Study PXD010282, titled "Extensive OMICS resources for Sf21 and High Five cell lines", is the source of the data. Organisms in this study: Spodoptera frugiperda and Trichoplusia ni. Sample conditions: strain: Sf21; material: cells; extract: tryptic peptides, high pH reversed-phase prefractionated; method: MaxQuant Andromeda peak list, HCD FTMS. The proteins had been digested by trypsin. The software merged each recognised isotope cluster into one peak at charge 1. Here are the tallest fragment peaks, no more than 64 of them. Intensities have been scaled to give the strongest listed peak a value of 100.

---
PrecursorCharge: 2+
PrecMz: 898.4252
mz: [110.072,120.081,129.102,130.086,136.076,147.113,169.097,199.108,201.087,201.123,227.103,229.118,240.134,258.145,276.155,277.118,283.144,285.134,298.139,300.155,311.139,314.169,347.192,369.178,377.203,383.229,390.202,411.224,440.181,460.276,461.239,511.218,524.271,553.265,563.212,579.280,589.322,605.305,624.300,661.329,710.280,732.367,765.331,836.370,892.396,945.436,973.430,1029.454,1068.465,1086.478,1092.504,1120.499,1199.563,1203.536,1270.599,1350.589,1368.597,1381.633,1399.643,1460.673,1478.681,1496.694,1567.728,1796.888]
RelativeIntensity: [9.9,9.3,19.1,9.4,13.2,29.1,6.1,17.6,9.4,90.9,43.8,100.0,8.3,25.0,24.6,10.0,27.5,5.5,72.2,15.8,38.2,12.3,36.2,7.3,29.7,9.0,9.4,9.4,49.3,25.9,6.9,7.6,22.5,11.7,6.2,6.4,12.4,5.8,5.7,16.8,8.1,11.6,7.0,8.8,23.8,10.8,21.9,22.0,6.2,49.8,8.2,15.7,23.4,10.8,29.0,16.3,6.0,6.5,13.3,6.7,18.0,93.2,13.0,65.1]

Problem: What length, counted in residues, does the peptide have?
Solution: It has 16 residues.

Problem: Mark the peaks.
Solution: 110.072 -> Imm-H, 120.081 -> Imm-F, 129.102 -> y1-H2O, 130.086 -> y1-NH3, 147.113 -> y1, 169.097 -> int AP, 199.108 -> int PE-CO, 201.087 -> int EA, 201.123 -> a2, 227.103 -> int PE, 229.118 -> b2, 258.145 -> y2-H2O, 276.155 -> y2, 285.134 -> int HF, 298.139 -> int APE, 300.155 -> b3, 314.169 -> int EAL, 369.178 -> int APEA, 377.203 -> y3, 411.224 -> int LAPE, 524.271 -> y4, 579.280 -> b6-H2O, 605.305 -> int PEALGH, 661.329 -> y5, 732.367 -> y6, 892.396 -> y7, 1029.454 -> y8, 1068.465 -> y9-H2O, 1086.478 -> y9, 1199.563 -> y10, 1270.599 -> y11, 1381.633 -> y12-H2O, 1399.643 -> y12, 1478.681 -> y13-H2O, 1496.694 -> y13, 1567.728 -> y14

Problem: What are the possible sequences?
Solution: DLAPEALGHC(cam)AHFTEK (confidence 99%)

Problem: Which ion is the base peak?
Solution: The identity of the m/z 229.118 peak is b2: the first 2 residues (DL), charge 1+.

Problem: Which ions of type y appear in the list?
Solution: y1, y2, y3, y4, y5, y6, y7, y8, y9, y10, y11, y12, y13 and y14.